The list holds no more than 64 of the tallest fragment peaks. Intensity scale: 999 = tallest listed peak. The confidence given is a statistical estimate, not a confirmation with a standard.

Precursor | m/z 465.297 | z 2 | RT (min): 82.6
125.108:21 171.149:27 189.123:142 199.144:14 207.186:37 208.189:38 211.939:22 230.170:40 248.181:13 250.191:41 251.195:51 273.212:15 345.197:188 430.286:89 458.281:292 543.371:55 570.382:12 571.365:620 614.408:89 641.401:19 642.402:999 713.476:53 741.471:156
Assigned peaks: int VV-CO = 171.149 | y2+ = 189.123 | int VV = 199.144 | cleaved tag = 230.170 | b1+ = 345.197 | a2+ = 430.286 | b2+ = 458.281 | a3+ = 543.371 | b3+ = 571.365 | a4+ = 614.408 | b4+ = 642.402 | a5+ = 713.476 | b5+ = 741.471
Peptide: [+229.1629]-DILAVVA
Est. probability: 99%
Intensity explained: 91%
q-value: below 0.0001
Protein match: Co-chaperonin GroES (groES, P22880)
Residues: 97-103

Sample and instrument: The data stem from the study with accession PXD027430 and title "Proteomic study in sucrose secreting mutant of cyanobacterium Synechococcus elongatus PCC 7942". The sample under study is from Synechococcus elongatus PCC 7942 = FACHB-805. Sample conditions: strain: PCC 7942. The proteins were cleaved with trypsin. The spectra were recorded on Q Exactive HF.